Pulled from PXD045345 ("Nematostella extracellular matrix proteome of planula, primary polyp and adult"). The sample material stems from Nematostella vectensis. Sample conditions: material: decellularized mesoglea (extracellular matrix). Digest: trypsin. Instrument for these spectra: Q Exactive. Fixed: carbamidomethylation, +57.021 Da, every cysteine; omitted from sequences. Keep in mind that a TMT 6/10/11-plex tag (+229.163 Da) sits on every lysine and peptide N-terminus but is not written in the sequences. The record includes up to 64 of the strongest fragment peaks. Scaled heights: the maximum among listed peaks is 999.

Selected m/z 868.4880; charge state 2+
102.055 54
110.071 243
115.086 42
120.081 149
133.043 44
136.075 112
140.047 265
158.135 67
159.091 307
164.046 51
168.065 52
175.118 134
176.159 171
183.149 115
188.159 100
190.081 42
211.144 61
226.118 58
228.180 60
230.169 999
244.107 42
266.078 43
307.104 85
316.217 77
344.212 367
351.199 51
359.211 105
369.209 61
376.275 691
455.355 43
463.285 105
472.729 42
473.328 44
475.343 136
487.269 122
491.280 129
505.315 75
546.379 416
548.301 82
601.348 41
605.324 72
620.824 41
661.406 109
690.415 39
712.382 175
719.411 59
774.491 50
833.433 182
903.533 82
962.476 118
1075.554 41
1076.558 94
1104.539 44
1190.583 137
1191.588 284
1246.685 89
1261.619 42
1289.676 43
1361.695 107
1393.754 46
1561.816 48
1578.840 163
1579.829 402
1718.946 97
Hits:
1. NFGGLDEIDAVK - 0.99
Elemental formula: C72[13C]8H128N16[15N]2O24 | Theoretical neutral mass: 1734.9558 Da | Explained intensity: 48% | Backbone bonds with an ion: 10 of 11 | Protein match: AAA+ ATPase domain-containing protein (NEMVEDRAFT_v1g239505, A7RN22) | Position in protein: 3414-3425 | Measured neutral mass: 1734.961 Da | Order taken from the database: L5-D6
Ions assigned: Imm-E 102.055, Imm-F 120.081, whole tag 230.169, a1 316.217, b1 344.212, y1 376.275, a2 463.285, y2 475.343, b2 491.280, y3 546.379, b3 548.301, b4 605.324, y4 661.406, y5 774.491, b6 833.433, y6 903.533, b7 962.476, b8 1075.554, b9 1190.583, b10 1261.619